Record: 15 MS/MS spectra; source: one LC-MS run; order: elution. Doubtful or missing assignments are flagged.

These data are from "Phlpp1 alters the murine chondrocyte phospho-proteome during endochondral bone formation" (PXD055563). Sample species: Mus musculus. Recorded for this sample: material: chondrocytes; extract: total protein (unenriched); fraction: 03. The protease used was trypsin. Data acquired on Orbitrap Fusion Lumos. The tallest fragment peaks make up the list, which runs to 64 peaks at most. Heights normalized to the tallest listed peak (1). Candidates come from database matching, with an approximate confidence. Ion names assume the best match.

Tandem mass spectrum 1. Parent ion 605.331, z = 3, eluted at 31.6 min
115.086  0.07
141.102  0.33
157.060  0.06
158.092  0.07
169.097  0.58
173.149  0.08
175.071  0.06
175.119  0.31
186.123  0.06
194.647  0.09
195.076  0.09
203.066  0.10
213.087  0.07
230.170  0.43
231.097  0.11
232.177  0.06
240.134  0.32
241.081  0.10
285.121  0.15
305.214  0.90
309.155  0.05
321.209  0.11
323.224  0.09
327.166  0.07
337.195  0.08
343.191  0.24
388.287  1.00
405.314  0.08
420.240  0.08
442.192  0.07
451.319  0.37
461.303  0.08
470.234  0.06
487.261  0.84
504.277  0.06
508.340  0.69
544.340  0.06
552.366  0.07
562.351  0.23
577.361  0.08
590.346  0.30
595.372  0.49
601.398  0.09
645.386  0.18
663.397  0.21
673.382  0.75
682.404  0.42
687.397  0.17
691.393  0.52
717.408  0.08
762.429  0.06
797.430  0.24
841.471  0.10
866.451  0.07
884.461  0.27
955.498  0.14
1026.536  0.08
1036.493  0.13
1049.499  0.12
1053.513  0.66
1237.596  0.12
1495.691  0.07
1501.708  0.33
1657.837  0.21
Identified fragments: 231.097 = a2 | 240.134 = int. PAA | 241.081 = b2-H2O | 305.214 = tag ion | 327.166 = int. PAAS | 337.195 = b3-H2O²⁺ | 442.192 = int. PAASD | 451.319 = y1 | 508.340 = y2 | 577.361 = y3-H2O | 595.372 = y3 | 601.398 = int. K[TMTpro]PA | 663.397 = a3 | 673.382 = b3-H2O | 682.404 = y4 | 691.393 = b3 | 797.430 = y5 | 841.471 = b5-H2O | 866.451 = y6-H2O | 884.461 = y6 | 955.498 = y7 | 1026.536 = y8
Top candidate: EEK[TMTpro]PAASDSSGK[TMTpro]
Match probability: 0.98
Also possible: none
Protein's organism: Mus musculus

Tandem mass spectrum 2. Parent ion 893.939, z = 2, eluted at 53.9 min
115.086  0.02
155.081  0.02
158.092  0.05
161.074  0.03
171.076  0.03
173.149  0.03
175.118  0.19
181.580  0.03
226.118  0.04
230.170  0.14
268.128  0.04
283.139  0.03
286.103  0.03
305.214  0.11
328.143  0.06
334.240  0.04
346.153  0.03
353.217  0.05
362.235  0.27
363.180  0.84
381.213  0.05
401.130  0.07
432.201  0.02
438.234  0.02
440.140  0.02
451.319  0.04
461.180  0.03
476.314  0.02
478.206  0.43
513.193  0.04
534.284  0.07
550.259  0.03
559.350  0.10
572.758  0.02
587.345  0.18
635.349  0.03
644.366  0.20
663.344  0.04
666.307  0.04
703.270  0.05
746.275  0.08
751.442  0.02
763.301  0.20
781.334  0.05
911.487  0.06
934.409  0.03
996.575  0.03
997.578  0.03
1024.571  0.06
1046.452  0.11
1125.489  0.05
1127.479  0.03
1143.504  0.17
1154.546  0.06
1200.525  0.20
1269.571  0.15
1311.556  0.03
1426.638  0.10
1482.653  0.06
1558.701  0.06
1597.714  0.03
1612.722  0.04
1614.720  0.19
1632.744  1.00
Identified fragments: 155.081 = int. GP | 158.092 = y1-NH3 | 171.076 = int. P[Oxidation]G | 175.118 = y1 | 226.118 = int. PQ | 268.128 = int. GPP[Oxidation] | 283.139 = int. PQG | 286.103 = int. P[Oxidation]GD | 305.214 = tag ion | 334.240 = a1 | 346.153 = y3-NH3 | 362.235 = b1 | 363.180 = y3 | 381.213 = int. PP[Oxidation]GL | 401.130 = int. P[Oxidation]GDD | 461.180 = y4-NH3 | 478.206 = y4 | 550.259 = int. PQGPP[Oxidation]G | 559.350 = a3 | 587.345 = b3 | 644.366 = b4 | 746.275 = y7-NH3 | 763.301 = y7 | 911.487 = b7 | 996.575 = a8 | 997.578 = a8+i | 1024.571 = b8 | 1046.452 = y10 | 1125.489 = y11-H2O | 1143.504 = y11 | 1200.525 = y12 | 1311.556 = y13-NH3
Top candidate: [TMTpro]-GPQGPP[Oxidation]GLP[Oxidation]GDDGMR
Match probability: 0.75
Also possible: something else 0.25

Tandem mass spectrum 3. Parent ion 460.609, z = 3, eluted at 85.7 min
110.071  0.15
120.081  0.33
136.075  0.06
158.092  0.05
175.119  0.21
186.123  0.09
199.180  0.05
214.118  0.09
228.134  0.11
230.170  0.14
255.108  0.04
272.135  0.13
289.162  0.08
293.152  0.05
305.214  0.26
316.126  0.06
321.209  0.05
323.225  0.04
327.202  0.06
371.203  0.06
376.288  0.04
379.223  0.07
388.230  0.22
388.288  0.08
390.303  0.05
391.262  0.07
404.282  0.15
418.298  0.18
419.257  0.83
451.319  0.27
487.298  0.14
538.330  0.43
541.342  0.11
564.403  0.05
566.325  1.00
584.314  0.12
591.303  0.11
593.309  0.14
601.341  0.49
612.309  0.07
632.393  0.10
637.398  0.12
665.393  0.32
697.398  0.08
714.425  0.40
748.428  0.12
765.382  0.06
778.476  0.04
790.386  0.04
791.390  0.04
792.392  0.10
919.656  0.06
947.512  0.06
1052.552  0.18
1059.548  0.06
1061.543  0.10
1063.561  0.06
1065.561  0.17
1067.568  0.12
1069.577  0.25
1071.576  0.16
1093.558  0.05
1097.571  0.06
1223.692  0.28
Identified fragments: 120.081 = immonium F | 158.092 = y1-NH3 | 175.119 = y1 | 186.123 = int. NV-CO | 214.118 = int. NV | 228.134 = int. IN | 272.135 = y2-NH3 | 289.162 = y2 | 305.214 = tag ion | 327.202 = int. VIN | 371.203 = y3-NH3 | 388.230 = y3 | 391.262 = a1 | 419.257 = b1 | 487.298 = y4 | 538.330 = a2 | 566.325 = b2 | 584.314 = y5-NH3 | 601.341 = y5 | 637.398 = a3 | 665.393 = b3 | 697.398 = y6-NH3 | 714.425 = y6 | 778.476 = b4
Top candidate: [TMTpro]-NFVINVVNR at M+1
Match probability: 0.99
Also possible: none
Protein's organism: Mus musculus

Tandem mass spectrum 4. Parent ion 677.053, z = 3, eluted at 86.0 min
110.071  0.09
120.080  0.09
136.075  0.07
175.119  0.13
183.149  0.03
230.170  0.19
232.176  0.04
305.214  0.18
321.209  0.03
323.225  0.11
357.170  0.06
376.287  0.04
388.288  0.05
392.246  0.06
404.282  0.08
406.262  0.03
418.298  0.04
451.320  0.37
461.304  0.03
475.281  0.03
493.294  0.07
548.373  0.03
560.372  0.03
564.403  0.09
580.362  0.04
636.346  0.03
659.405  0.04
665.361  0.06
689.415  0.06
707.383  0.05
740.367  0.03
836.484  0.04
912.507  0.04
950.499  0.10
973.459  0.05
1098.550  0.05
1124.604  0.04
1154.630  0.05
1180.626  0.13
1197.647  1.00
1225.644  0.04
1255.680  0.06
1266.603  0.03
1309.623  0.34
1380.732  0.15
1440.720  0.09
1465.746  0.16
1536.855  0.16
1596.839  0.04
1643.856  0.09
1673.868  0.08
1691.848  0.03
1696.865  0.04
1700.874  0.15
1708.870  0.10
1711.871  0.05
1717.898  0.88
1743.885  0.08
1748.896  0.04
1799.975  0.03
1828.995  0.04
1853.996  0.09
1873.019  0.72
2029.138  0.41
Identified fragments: 305.214 = tag ion | 392.246 = b1 | 451.320 = y1 | 475.281 = b2-H2O | 493.294 = b2 | 564.403 = y2 | 1154.630 = y7 | 1255.680 = y8 | 1465.746 = b11 | 1536.855 = y11 | 2029.138 = p
Top candidate: [TMTpro]-STPAITLENPDIK[TMTpro] and a sodium ion in place of a proton (+21.982 Da), position not fixed by the fragments
Match probability: 0.40
Also possible: something else 0.60

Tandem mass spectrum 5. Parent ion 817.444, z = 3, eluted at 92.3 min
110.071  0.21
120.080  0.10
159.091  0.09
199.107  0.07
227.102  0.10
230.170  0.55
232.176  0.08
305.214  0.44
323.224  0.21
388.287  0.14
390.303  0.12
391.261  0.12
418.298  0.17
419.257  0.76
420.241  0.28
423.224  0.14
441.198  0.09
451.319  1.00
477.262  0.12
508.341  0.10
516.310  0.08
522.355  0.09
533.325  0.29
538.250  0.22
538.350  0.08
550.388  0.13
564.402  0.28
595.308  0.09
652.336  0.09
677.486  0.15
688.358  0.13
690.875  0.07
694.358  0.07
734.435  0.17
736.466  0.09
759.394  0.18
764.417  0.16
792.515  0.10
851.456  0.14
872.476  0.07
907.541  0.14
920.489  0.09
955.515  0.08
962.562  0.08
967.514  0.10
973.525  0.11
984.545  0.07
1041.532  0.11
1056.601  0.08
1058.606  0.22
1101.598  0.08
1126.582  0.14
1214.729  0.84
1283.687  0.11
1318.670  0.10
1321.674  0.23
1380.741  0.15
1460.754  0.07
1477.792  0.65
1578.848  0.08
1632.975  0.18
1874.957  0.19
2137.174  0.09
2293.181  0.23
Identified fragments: 159.091 = immonium W | 305.214 = tag ion | 420.241 = b1 | 451.319 = y1 | 477.262 = b2 | 550.388 = y2 | 688.358 = b4 | 690.875 = y9²⁺ | 736.466 = y3 | 759.394 = b5 | 872.476 = b6 | 955.515 = b7-H2O | 967.514 = y5-NH3 | 973.525 = b7 | 984.545 = y5 | 1283.687 = y8 | 1380.741 = y9 | 1477.792 = y10 | 1578.848 = y11
Top candidate: [TMTpro]-DGPNALTPPPTTPEWVK[TMTpro] + a sodium ion in place of a proton (+21.982 Da) (site open)
Match probability: 0.90
Also possible: none

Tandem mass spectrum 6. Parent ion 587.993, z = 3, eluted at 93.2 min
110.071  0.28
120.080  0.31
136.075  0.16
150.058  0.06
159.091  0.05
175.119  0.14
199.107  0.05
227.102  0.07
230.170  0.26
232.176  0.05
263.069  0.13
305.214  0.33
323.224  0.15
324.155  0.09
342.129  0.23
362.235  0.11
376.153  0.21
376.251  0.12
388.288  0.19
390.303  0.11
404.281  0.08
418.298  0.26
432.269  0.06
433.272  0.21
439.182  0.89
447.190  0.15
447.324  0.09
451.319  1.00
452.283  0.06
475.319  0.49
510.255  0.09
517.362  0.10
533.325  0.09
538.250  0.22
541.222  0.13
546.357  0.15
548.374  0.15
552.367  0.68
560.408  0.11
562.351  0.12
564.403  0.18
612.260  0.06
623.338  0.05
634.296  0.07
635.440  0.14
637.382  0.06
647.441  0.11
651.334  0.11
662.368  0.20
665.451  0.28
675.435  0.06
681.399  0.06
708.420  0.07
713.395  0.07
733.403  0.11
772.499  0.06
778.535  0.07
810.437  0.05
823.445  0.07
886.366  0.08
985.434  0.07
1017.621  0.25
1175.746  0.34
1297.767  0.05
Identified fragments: 263.069 = b2 | 305.214 = tag ion | 324.155 = int. PPE | 342.129 = int. PED | 376.153 = b3 | 439.182 = int. PPED | 447.190 = b4 | 451.319 = y1 | 538.250 = int. PPEDV | 552.367 = y2 | 647.441 = y3-H2O | 651.334 = int. PPEDVL | 665.451 = y3 | 778.535 = y4 | 1297.767 = y9-H2O
Top candidate: M[Oxidation]DLAPPEDVLLTK[TMTpro]
Match probability: 0.99
Also possible: none
Protein's organism: Mus musculus

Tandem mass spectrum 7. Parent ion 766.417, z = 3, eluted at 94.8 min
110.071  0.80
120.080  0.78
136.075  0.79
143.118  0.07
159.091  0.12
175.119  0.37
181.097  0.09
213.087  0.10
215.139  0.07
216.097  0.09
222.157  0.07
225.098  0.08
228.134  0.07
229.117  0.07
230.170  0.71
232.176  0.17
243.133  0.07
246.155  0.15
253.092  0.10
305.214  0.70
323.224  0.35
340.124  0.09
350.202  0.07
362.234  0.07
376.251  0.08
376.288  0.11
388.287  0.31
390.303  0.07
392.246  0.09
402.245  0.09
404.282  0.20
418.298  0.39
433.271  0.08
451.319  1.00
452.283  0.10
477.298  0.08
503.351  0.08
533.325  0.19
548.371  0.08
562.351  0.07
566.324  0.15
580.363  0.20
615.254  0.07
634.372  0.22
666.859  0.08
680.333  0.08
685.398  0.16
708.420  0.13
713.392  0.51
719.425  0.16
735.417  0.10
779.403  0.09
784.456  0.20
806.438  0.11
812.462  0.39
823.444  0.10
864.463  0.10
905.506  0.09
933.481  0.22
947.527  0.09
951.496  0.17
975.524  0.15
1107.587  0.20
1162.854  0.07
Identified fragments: 120.080 = immonium F | 136.075 = immonium Y | 305.214 = tag ion | 390.303 = a1 | 418.298 = b1 | 451.319 = y1 | 533.325 = b2 | 562.351 = y2-H2O | 580.363 = y2 | 634.372 = b3 | 735.417 = b4 | 784.456 = y4 | 864.463 = b5 | 933.481 = b6-H2O | 951.496 = b6 | 1107.587 = b8
Top candidate: [TMTpro]-LDTTESVGIYQGFEK[TMTpro] at M+2
Match probability: 0.95
Also possible: none
Protein's organism: Mus musculus

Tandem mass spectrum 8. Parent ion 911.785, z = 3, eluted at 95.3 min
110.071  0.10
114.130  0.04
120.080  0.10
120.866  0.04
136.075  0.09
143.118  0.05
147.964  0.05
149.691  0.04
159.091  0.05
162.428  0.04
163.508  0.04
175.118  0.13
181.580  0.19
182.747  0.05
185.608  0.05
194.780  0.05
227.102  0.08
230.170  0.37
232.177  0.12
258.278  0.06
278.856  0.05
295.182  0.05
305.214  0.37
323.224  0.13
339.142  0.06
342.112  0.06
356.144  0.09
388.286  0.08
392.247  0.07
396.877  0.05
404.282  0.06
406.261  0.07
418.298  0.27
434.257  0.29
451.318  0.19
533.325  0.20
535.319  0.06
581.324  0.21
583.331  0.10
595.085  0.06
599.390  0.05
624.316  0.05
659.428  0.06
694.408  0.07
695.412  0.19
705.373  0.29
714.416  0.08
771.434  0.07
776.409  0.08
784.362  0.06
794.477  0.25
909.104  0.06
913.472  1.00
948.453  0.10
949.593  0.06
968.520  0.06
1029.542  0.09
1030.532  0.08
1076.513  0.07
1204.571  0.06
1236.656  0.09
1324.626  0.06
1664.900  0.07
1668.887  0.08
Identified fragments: 120.080 = immonium F | 175.118 = y1 | 305.214 = tag ion | 356.144 = int. PEE | 418.298 = b1 | 533.325 = b2 | 705.373 = b4 | 776.409 = b5 | 913.472 = y8 | 948.453 = b7 | 1076.513 = b8 | 1204.571 = b10
Top candidate: [TMTpro]-LN[Deamidated]GDAGDQGAQNNFIPEELNVGR
Match probability: 0.90
Also possible: none
Protein's organism: Mus musculus

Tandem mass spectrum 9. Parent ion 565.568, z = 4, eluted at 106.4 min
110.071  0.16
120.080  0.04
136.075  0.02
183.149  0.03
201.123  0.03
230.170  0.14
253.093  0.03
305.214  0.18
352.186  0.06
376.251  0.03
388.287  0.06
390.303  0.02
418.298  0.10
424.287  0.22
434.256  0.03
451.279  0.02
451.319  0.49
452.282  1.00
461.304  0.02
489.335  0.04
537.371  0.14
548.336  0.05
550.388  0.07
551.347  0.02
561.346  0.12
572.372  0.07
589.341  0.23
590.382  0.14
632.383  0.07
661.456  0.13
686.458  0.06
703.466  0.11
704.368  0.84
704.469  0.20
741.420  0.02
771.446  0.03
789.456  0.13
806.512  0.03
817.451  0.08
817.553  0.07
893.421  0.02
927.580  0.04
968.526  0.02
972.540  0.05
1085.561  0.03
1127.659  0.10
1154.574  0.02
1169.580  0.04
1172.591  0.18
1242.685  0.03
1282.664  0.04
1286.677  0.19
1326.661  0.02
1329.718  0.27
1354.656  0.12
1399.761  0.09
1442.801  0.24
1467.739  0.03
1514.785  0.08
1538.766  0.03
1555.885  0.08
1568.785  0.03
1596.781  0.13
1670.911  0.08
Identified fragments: 110.071 = immonium H | 120.080 = immonium F | 201.123 = int. IS | 253.093 = int. HD | 305.214 = tag ion | 424.287 = a1 | 451.319 = y1 | 452.282 = b1 | 550.388 = y2 | 561.346 = a2 | 589.341 = b2 | 704.368 = b3 | 789.456 = a4 | 817.451 = b4 | 1127.659 = y7 | 1242.685 = y8 | 1326.661 = a9 | 1329.718 = y9 | 1354.656 = b9 | 1442.801 = y10 | 1467.739 = b10 | 1555.885 = y11 | 1568.785 = a11 | 1596.781 = b11 | 1670.911 = y12
Top candidate: [TMTpro]-FHDIISDAEIEIVK[TMTpro] with a sodium ion in place of a proton (+21.982 Da); the site is not settled
Match probability: 0.90
Also possible: none
Protein's organism: Mus musculus

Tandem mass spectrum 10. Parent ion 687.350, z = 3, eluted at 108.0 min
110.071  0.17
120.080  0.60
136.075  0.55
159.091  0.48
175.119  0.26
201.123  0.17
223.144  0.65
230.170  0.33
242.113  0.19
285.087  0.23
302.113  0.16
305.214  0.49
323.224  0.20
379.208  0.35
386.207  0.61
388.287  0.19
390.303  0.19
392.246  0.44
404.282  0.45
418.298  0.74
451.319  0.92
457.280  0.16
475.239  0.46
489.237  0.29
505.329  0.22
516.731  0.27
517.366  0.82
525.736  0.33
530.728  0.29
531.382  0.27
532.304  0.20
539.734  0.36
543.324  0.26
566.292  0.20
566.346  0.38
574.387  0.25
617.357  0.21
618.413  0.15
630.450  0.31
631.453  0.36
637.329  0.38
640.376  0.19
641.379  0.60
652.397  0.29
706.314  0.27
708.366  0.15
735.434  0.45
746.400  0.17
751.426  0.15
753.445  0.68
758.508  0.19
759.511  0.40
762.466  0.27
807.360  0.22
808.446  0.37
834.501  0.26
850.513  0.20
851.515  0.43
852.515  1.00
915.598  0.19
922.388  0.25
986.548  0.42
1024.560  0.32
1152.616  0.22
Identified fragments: 120.080 = immonium F | 175.119 = y1 | 305.214 = tag ion | 379.208 = y3 | 390.303 = a1 | 418.298 = b1 | 531.382 = b2 | 618.413 = b3 | 706.314 = y6 | 762.466 = b5 | 807.360 = y7 | 922.388 = y8 | 1024.560 = b7
Top candidate: [TMTpro]-LLSSGFDIDTPDDFGR at M+1
Match probability: 0.99
Also possible: none
Protein's organism: Mus musculus

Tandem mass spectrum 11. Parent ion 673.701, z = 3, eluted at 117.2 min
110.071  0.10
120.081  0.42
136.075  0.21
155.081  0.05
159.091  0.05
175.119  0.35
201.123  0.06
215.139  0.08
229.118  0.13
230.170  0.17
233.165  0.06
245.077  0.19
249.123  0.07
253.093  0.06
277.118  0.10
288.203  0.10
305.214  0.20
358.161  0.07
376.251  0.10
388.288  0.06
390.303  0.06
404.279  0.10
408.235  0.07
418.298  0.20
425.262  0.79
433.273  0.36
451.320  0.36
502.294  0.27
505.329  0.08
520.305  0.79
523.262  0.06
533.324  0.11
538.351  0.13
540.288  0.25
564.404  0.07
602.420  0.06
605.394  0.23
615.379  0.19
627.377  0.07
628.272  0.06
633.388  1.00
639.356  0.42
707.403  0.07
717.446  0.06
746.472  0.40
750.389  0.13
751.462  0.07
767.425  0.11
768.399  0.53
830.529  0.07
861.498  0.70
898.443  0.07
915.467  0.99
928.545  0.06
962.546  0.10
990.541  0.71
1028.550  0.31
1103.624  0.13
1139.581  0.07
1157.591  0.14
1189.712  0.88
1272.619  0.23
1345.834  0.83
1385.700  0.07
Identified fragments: 110.071 = immonium H | 120.081 = immonium F | 175.119 = y1 | 201.123 = int. SL | 229.118 = int. LD | 245.077 = int. DE | 249.123 = int. FE-CO | 253.093 = int. DH | 277.118 = int. FE | 288.203 = y2 | 305.214 = tag ion | 358.161 = int. LDE | 408.235 = y3-NH3 | 425.262 = y3 | 433.273 = b1 | 502.294 = b2-H2O | 520.305 = b2 | 523.262 = y4-NH3 | 540.288 = y4 | 605.394 = a3 | 615.379 = b3-H2O | 633.388 = b3 | 639.356 = y5 | 746.472 = b4 | 750.389 = y6-H2O | 768.399 = y6 | 861.498 = b5 | 898.443 = y7-NH3 | 915.467 = y7 | 962.546 = a6 | 990.541 = b6 | 1028.550 = y8 | 1103.624 = b7 | 1139.581 = y9-H2O | 1157.591 = y9 | 1272.619 = y10 | 1385.700 = y11
Top candidate: [TMTpro]-QSLLDELFEVDHIR at M+1
Match probability: 0.99
Also possible: none
Protein's organism: Mus musculus

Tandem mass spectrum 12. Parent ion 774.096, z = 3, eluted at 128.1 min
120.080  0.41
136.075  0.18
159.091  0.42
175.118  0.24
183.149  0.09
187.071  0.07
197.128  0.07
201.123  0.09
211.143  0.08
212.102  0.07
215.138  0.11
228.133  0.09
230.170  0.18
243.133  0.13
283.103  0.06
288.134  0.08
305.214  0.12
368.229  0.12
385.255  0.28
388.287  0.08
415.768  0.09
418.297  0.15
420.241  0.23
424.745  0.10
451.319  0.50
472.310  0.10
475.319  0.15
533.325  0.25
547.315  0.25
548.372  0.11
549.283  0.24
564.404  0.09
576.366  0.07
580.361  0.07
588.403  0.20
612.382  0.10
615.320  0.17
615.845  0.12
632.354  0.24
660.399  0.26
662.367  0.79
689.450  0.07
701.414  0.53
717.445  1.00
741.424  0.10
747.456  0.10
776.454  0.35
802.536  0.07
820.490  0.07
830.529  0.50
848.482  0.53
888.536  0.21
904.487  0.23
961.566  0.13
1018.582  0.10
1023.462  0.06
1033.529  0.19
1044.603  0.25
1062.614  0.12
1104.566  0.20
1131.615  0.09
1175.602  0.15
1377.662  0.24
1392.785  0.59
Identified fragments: 136.075 = immonium Y | 175.118 = y1 | 305.214 = tag ion | 368.229 = y3-NH3 | 385.255 = y3 | 475.319 = b2 | 588.403 = b3 | 612.382 = y5 | 689.450 = a4 | 717.445 = b4 | 741.424 = y6 | 802.536 = a5 | 830.529 = b5 | 904.487 = y7 | 1033.529 = y8 | 1104.566 = y9 | 1175.602 = y10 | 1377.662 = y12
Top candidate: [TMTpro]-GLIEIISN[Deamidated]AAEYENIPIR
Match probability: 0.95
Also possible: none
Protein's organism: Mus musculus

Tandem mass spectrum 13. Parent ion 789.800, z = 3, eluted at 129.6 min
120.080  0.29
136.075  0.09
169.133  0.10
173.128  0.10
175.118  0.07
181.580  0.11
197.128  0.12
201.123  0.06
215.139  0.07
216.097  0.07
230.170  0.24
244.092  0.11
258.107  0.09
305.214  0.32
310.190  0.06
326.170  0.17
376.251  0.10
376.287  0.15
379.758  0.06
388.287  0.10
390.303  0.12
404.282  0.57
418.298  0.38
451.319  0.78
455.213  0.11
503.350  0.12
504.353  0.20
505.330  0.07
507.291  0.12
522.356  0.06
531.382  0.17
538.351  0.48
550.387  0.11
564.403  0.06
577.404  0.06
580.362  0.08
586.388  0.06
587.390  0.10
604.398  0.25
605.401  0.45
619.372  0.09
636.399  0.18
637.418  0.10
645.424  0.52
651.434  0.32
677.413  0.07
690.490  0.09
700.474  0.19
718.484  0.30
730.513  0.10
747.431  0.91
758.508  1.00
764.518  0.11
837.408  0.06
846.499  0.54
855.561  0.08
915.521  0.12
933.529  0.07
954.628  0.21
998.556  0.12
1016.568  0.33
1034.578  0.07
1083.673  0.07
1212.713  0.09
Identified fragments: 120.080 = immonium F | 305.214 = tag ion | 326.170 = int. PVE | 390.303 = a1 | 418.298 = b1 | 451.319 = y1 | 455.213 = int. PVEE | 531.382 = b2 | 538.351 = y2 | 645.424 = b3 | 651.434 = y3 | 730.513 = a4 | 758.508 = b4 | 764.518 = y4 | 855.561 = b5 | 954.628 = b6 | 1083.673 = b7 | 1212.713 = b8
Top candidate: [TMTpro]-IINLPVEEFNELLSK[TMTpro] at M+1
Match probability: 0.99
Also possible: none
Protein's organism: Mus musculus

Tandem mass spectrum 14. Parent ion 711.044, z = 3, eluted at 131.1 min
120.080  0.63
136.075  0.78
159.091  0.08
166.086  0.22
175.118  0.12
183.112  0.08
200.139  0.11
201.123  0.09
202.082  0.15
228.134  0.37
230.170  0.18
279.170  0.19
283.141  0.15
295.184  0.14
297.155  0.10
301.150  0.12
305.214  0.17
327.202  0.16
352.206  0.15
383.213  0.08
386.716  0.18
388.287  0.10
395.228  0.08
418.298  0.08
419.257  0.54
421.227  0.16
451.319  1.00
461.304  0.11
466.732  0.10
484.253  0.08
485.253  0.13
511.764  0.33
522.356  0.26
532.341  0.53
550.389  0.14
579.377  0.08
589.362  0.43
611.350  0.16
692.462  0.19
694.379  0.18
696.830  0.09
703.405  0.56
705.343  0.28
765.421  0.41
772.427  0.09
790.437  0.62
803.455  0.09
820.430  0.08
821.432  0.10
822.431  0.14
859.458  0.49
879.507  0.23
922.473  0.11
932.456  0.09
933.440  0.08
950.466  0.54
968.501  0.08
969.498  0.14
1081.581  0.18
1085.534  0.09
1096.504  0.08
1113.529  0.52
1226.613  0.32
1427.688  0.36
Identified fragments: 120.080 = immonium F | 136.075 = immonium Y | 166.086 = y1 | 200.139 = int. LN-CO | 202.082 = int. NS | 228.134 = int. LN | 279.170 = y2 | 283.141 = int. NSV-H2O | 301.150 = int. NSV | 305.214 = tag ion | 327.202 = int. VVQ | 419.257 = b1 | 532.341 = b2 | 589.362 = b3 | 703.405 = b4 | 772.427 = b5-H2O | 790.437 = b5 | 922.473 = a6 | 932.456 = b6-H2O | 933.440 = b6-NH3 | 950.466 = b6 | 1085.534 = a7 | 1096.504 = b7-NH3 | 1113.529 = b7 | 1226.613 = b8 | 1427.688 = b10
Top candidate: [TMTpro]-NLGNSC[Carbamidomethyl]YLNSVVQVLF
Match probability: 0.99
Also possible: none
Protein's organism: Mus musculus

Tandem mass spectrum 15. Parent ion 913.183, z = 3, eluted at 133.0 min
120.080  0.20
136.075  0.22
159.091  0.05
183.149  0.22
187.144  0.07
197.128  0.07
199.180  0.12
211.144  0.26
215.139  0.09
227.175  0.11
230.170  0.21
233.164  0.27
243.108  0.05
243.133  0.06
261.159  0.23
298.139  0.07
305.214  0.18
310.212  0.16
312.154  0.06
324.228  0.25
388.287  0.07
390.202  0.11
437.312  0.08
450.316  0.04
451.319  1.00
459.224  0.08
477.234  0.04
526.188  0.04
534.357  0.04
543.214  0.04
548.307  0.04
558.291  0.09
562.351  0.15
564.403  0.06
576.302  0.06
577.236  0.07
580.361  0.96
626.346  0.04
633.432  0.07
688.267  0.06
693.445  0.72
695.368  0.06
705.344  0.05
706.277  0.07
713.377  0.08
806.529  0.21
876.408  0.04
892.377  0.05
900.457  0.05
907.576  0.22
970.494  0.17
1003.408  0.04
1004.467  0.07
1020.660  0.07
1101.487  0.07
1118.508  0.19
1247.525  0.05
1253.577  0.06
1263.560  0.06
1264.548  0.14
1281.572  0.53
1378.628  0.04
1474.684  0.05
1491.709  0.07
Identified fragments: 120.080 = immonium F | 136.075 = immonium Y | 183.149 = int. PL-CO | 187.144 = int. LT-CO | 197.128 = int. LT-H2O | 199.180 = int. LL-CO | 211.144 = int. PL | 215.139 = int. LT | 227.175 = int. LL | 233.164 = a2 | 243.108 = int. NQ | 243.133 = int. LE | 261.159 = b2 | 305.214 = tag ion | 324.228 = int. PLL | 390.202 = b3 | 437.312 = int. PLLL | 451.319 = y1 | 459.224 = b4-H2O | 477.234 = b4 | 548.307 = a5 | 558.291 = b5-H2O | 562.351 = y2-H2O | 576.302 = b5 | 580.361 = y2 | 693.445 = y3 | 705.344 = b6 | 806.529 = y4 | 876.408 = b8 | 907.576 = y5 | 1004.467 = b9 | 1020.660 = y6 | 1101.487 = b10-NH3 | 1118.508 = b10 | 1253.577 = a11 | 1263.560 = b11-H2O | 1264.548 = b11-NH3 | 1281.572 = b11 | 1378.628 = b12 | 1474.684 = b13-NH3 | 1491.709 = b13
Top candidate: FLESVEGNQNYPLLLLTLLEK[TMTpro]
Match probability: 0.99
Also possible: none
Protein's organism: Mus musculus